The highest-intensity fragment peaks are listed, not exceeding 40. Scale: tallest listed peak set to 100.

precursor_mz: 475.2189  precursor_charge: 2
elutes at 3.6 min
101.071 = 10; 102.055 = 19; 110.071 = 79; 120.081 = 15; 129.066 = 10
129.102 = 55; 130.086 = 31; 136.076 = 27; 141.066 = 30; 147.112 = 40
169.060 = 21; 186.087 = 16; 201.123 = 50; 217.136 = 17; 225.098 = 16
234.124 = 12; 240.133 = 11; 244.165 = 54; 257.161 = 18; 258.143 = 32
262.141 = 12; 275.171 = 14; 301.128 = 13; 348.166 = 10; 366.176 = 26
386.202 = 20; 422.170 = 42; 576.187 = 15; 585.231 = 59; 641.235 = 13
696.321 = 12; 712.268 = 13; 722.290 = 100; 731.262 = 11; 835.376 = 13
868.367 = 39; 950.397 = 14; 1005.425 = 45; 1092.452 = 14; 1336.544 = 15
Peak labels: [(147.112, "y1 +K"), (244.165, "y2 +P"), (835.376, "y7"), (129.102, "y1-H2O"), (130.086, "y1-NH3"), (102.055, "immonium E")]
Candidate: NSELM[Oxidation]DPK, 0.90
Mods: oxidation on M5 | Molecular formula: C38H64N10O16S | Monoisotopic mass: 948.4222 Da | Intensity explained: 20% | Bond coverage: 3 of 7 | Residues the ladder does not order: S2-D6

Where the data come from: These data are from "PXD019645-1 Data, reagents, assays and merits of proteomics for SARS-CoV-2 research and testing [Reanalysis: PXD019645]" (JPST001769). The protein sample was treated with trypsin for digestion. Source instrument: Orbitrap Fusion Lumos.